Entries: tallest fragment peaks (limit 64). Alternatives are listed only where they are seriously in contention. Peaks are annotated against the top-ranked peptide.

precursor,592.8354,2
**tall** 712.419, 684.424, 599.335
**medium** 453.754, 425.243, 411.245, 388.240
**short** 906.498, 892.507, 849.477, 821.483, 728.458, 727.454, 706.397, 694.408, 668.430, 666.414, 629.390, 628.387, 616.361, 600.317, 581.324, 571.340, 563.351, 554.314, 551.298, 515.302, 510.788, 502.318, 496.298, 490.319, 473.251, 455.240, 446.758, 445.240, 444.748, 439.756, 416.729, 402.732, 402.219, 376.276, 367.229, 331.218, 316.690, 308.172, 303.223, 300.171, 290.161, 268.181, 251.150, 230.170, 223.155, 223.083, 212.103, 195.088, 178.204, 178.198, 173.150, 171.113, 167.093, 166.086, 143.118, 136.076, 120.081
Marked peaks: 166.086 -> y(1) +F, 473.251 -> y(4) +HGL, 331.218 -> b(1) +(+229.16)-T, 388.240 -> b(2) +G, 599.335 -> b(4) +PN, 712.419 -> b(5) +L, 849.477 -> b(6) +H, 425.243 -> b(6)++, 906.498 -> b(7) +G, 453.754 -> b(7)++, 455.240 -> y(4)-H2O, 581.324 -> b(4)-H2O, 694.408 -> b(5)-H2O, 416.729 -> b(6)-NH3++, 444.748 -> b(7)-H2O++, 445.240 -> b(7)-NH3++, 303.223 -> a(1), 571.340 -> a(4), 684.424 -> a(5), 821.483 -> a(6), 143.118 -> internal-GL-CO, 167.093 -> internal-HG-CO, 171.113 -> internal-GL, 195.088 -> internal-HG, 212.103 -> internal-PN, 223.155 -> internal-LH-CO, 251.150 -> internal-LH, 308.172 -> internal-LHG, 120.081 -> immonium F, 230.170 -> tag ion
Peptide matches:
1. (+229.16)-TGPNLHGLF [99%]
Mods: a TMT 6/10/11-plex tag on the N-terminus
Elemental formula: C52[13C]4H86N13[15N]O14
Precursor mass error: +0.8 ppm
Matched intensity: 79%
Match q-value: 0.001
Specificity: one end was not made by the enzyme
Order not shown by the fragments: P3-N4

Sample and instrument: The sample analysed here came from Mus musculus. For digestion, trypsin was used. Instrument: Orbitrap Fusion Lumos, HCD.